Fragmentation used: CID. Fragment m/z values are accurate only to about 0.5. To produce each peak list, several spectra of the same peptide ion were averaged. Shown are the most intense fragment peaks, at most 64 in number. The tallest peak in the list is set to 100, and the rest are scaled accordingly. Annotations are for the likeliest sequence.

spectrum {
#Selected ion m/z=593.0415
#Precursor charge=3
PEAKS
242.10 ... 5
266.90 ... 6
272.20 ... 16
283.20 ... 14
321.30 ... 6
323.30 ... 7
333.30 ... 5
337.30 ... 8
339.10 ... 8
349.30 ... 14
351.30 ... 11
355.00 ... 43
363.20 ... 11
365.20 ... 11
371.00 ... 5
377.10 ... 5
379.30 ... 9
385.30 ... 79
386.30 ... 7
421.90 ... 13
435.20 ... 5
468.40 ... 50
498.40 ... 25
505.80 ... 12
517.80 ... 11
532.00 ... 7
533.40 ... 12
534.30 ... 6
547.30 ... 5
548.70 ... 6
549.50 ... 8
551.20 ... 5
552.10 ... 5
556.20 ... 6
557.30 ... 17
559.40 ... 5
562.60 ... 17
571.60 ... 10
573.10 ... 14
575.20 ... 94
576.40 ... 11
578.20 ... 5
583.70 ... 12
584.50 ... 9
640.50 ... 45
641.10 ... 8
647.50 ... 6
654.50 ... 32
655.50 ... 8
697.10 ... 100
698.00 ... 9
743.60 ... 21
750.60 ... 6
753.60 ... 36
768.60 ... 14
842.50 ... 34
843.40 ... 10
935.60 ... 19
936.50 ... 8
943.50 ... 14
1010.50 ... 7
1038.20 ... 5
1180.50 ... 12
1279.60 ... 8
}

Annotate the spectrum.
* 272.20 = y2 +PR
* 385.30 = y3 +I
* 498.40 = y4 +L
* 654.50 = y6 +GV
* 935.60 = y9 +PAI
* 468.40 = y9^2
* 517.80 = y10^2 +V
* 768.60 = y15^2
* 242.10 = b2 +LQ
* 559.40 = b5 +FGL
* 743.60 = b7 +AL
* 842.50 = b8 +V
* 421.90 = b8^2
* 1010.50 = b10 +PA
* 505.80 = b10^2
* 562.60 = b11^2 +I
* 640.50 = b13^2 +GV
* 697.10 = b14^2 +L
* 753.60 = b15^2 +I
* 750.60 = y7-NH3
* 386.30 = y3 13C
* 655.50 = y6 13C
* 843.40 = b8 13C
* 936.50 = y9 13C

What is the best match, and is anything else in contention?
LQFGLALVPAIGVLIPR [99%]

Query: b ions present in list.
b2, b5, b7, b8, b10, b11, b13, b14 and b15.

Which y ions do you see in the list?
y2, y3, y4, y6, y9, y10 and y15.

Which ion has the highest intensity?
m/z 697.10 is assigned as b14^2, that is, the first 14 residues (LQFGLALVPAIGVL), charge 2+.

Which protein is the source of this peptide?
Putative inorganic phosphate transporter C8E4.01c (SPBC8E4.01c, O42885), residues 236 to 252; it is shared, with other genes numbering 1.